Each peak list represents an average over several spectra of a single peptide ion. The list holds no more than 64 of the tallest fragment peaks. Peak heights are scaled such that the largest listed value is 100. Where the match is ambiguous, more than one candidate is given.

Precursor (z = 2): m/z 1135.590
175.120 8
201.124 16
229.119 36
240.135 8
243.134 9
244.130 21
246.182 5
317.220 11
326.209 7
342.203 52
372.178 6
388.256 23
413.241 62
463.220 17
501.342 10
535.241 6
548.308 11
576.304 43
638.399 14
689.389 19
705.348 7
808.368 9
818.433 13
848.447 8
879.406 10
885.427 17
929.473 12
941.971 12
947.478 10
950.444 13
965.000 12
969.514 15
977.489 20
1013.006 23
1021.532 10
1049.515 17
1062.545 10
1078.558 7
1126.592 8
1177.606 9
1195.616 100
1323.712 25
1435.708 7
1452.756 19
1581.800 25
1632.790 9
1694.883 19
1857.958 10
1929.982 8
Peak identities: 246.18 -> y2; 317.22 -> y3; 388.26 -> y4; 501.34 -> y5; 638.40 -> y6; 969.51 -> y9; 1195.62 -> y11; 1323.71 -> y12; 1452.76 -> y13; 1581.80 -> y14; 1694.88 -> y15; 1857.96 -> y16; 929.47 -> y16++; 965.00 -> y17++; 1021.53 -> y18++; 229.12 -> b2; 342.20 -> b3; 413.24 -> b4; 576.30 -> b5; 689.39 -> b6; 818.43 -> b7; 947.48 -> b8; 1632.79 -> b14; 885.43 -> b15++; 941.97 -> b16++; 977.49 -> b17++; 1013.01 -> b18++; 1062.55 -> b19++; 1177.61 -> y11-H2O; 201.12 -> a2; 548.31 -> a5; 1126.59 -> precursor-H2O++; 243.13 -> int. LE; 372.18 -> int. LEE; 535.24 -> int. YLEE
Best match: DLIAYLEEKPEMAEHLAAVK [firm, 99%]
Modifications: none
Calculated monoisotopic mass: 2269.1664 Da
Share of listed intensity explained: 83%
Cleavages seen: 15 of 19
Protein match: Orotate phosphoribosyltransferase (pyrE, P0A7E3)
Species: Escherichia coli

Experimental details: The sample under study is from Escherichia coli. Fragmented by HCD.